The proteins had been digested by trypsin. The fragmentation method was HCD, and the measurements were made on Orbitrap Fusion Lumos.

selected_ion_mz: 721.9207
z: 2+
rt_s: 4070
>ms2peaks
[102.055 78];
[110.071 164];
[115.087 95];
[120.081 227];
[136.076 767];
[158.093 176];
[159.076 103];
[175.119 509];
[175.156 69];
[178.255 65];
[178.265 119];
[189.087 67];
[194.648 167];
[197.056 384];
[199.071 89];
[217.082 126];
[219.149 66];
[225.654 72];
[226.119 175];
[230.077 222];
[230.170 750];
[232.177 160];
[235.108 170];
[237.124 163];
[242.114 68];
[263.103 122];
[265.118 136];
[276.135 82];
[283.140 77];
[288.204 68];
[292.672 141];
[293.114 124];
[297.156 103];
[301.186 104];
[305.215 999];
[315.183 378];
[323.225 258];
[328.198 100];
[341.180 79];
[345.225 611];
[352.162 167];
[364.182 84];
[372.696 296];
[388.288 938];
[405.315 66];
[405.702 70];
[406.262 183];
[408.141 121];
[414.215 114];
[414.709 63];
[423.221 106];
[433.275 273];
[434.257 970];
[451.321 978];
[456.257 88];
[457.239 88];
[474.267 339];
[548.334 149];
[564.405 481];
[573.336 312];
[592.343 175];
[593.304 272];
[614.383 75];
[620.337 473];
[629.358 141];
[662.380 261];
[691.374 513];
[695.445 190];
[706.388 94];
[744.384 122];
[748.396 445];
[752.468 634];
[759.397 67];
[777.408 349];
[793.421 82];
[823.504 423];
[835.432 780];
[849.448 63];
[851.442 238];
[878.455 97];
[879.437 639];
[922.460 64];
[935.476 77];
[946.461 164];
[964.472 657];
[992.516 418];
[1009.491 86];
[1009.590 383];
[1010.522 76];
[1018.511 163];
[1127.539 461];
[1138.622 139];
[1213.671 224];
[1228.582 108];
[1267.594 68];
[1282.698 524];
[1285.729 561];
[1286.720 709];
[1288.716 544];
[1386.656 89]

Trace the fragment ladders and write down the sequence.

The precursor at m/z 721.9207, charge 2+, has a neutral mass of 1441.827 Da.

Series: y; read from: C-terminus; start: water plus a proton (19.018):
y1 451.321: +432.303 = K(+304.21)
y2 564.405: +113.084 = L/I
y3 695.445: +131.040 = M
y4 752.468: +57.023 = G
y5 823.504: +71.036 = A
y6 1009.590: +186.086 = W
The last y ion falls 433.24 short of MH+, which corresponds to E with the terminal +304.21

The b ions, taken from the N-terminus, build up from a proton (1.007):
b1 434.257: +433.250 = E with the terminal +304.21
b2 620.337: +186.080 = W
b3 691.374: +71.037 = A
b4 748.396: +57.022 = G
b5 879.437: +131.041 = M
b6 992.516: +113.079 = L/I
Remainder from the last b ion to MH+ minus water: 432.31 = K(+304.21)

The sequence assigned to this spectrum is [TMTpro]-EWAGMLK[TMTpro], and its computed mass is 1441.825 Da. The masses do not tell L from I, so that choice is not read from the ladders.

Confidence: 99%
Peaks accounted for:
451.321: y1
564.405: y2
695.445: y3
752.468: y4
823.504: y5
1009.590: y6
434.257: b1
620.337: b2
691.374: b3
748.396: b4
879.437: b5
992.516: b6
406.262: a1
592.343: a2
851.442: a5
102.055: immonium E
305.215: whole tag